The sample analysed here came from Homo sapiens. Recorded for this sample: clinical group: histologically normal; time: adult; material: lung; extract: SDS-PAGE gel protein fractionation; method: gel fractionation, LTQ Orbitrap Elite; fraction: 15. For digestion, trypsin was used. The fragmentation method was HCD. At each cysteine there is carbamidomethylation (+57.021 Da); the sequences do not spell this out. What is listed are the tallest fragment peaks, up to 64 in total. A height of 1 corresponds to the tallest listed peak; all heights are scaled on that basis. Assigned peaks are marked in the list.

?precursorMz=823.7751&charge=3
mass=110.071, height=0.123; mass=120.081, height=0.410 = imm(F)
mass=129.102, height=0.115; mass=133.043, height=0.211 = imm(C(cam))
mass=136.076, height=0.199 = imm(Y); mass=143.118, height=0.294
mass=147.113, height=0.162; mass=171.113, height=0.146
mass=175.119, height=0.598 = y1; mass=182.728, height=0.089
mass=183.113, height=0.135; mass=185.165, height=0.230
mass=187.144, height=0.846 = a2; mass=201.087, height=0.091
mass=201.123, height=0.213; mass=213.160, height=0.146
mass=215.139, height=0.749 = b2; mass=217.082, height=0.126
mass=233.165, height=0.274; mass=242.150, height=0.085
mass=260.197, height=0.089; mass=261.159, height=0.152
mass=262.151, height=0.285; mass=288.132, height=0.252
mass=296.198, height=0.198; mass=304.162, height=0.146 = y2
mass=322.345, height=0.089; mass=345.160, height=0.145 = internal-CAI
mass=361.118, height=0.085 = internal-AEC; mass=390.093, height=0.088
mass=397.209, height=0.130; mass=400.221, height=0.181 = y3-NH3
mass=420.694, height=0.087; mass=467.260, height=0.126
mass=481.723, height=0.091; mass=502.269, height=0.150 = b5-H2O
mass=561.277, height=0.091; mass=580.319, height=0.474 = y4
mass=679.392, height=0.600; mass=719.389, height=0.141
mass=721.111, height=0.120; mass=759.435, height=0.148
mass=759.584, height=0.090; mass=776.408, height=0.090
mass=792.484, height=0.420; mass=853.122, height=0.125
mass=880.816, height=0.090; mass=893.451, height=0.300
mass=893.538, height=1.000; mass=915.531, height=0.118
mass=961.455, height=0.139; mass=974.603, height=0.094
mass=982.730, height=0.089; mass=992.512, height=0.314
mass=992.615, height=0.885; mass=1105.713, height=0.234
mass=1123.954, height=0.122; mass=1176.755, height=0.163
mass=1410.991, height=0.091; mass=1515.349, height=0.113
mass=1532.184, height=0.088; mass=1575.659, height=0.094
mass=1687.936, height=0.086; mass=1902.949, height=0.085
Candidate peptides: {"TLFSAAQLTAECAIVTLVYLER": 0.60}